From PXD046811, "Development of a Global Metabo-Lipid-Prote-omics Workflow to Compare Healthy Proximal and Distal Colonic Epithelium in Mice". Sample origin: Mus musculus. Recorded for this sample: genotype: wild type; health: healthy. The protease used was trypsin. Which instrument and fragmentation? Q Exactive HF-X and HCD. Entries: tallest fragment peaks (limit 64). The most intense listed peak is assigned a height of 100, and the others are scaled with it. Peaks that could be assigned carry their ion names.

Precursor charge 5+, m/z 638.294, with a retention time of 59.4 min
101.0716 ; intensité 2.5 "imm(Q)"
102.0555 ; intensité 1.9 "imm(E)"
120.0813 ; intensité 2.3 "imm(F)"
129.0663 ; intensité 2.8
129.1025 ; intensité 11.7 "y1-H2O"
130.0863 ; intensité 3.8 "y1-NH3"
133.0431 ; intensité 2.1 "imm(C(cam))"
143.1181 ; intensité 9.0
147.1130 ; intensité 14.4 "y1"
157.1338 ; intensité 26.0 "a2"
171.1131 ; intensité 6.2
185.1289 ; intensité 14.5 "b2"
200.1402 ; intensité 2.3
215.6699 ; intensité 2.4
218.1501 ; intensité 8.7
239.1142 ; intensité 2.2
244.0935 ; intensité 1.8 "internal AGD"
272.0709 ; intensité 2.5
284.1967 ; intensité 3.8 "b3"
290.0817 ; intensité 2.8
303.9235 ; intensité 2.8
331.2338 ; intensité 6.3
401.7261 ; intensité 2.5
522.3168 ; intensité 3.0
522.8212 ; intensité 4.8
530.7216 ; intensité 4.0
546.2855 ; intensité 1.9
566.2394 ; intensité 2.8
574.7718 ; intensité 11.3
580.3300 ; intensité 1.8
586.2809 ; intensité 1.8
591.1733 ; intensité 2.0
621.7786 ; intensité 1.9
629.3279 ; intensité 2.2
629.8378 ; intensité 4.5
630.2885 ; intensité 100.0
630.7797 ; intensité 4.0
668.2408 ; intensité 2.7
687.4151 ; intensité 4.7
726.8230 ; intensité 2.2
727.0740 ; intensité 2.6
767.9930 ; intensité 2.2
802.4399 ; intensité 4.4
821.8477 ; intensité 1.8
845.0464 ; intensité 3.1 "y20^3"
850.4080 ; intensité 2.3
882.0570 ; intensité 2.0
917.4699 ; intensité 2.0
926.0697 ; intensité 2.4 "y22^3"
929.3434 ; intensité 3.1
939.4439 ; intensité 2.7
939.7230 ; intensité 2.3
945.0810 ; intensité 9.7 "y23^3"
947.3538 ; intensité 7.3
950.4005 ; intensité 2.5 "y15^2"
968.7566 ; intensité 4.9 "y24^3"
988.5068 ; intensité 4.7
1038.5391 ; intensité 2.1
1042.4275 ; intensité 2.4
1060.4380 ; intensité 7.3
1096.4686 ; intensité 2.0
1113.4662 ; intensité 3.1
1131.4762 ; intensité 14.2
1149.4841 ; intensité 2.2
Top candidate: AIVAGDQNVEYKGTVWHKDC(+57.02)FTC(+57.02)SNC(+57.02)K - 90%
Modifications: carbamidomethylation on C20, carbamidomethylation on C23 and carbamidomethylation on C26; Monoisotopic mass: 3186.4321 Da; Matched intensity: 28%; Bond coverage: 7 of 26; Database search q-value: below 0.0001; Source protein: Four and a half LIM domains protein 1 (Fhl1, P97447); Location: 107-133; Measured neutral mass: 3186.434 Da; Stretches of unproven order: A1-I2, D6-Q7, N8-K12, G13-C26